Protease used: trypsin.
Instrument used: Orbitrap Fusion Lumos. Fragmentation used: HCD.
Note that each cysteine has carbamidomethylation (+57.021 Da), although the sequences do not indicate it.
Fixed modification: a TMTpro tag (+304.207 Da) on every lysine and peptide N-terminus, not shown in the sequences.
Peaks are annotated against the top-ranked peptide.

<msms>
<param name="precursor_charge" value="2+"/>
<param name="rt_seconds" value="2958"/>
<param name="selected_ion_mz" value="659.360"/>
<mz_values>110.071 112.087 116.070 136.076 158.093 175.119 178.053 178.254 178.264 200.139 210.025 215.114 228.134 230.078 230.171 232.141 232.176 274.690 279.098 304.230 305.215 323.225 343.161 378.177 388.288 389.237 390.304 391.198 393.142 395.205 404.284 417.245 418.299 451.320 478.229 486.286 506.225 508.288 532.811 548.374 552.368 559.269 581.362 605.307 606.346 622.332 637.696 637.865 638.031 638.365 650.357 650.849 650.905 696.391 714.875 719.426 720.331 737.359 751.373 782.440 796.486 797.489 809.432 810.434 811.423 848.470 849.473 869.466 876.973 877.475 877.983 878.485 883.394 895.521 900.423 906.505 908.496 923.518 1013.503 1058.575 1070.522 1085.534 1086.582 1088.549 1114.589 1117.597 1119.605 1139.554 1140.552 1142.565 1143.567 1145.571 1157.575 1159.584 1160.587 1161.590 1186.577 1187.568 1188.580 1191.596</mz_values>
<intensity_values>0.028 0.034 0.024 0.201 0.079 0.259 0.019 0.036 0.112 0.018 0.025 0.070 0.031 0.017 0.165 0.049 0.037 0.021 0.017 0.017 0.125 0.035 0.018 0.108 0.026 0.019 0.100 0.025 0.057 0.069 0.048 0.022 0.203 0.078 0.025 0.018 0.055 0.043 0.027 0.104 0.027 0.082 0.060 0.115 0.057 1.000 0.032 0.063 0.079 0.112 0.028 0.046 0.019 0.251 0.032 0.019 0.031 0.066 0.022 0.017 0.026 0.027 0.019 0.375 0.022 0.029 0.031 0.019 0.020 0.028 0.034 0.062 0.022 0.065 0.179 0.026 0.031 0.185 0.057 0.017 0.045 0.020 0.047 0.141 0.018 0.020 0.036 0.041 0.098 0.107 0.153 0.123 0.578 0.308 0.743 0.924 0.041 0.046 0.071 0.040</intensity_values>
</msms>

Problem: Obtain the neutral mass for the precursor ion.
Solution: The m/z less the proton mass (1.00728), all multiplied by 2, is 1316.705 Da.

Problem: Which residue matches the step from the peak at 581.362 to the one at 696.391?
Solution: That is a gap of 115.029, so it matches aspartate (D) (residue mass 115.027).

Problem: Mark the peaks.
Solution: 622.332 -> y5 | 810.434 -> b4 | 175.119 -> y1 | 696.391 -> b3 | 418.299 -> b1 | 136.076 -> Imm-Y | 923.518 -> b5 | 900.423 -> y7 | 305.215 -> cleaved tag | 605.307 -> y5-NH3 | 378.177 -> y3-NH3 | 390.304 -> a1 | 158.093 -> y1-NH3 | 215.114 -> y2-NH3 | 395.205 -> y3 | 737.359 -> y6 | 895.521 -> a5 | 581.362 -> b2 | 393.142 -> YDN internal | 506.225 -> YDNL internal | 232.141 -> y2 | 1086.582 -> b6 | 650.849 -> p-NH3^2+ | 508.288 -> y4 | 112.087 -> Imm-R-NH3 | 720.331 -> y6-NH3 | 650.357 -> p-H2O^2+ | 391.198 -> NLY internal | 883.394 -> y7-NH3 | 343.161 -> DNL internal | 782.440 -> a4

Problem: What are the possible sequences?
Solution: {"IYDNLYGR": 0.99}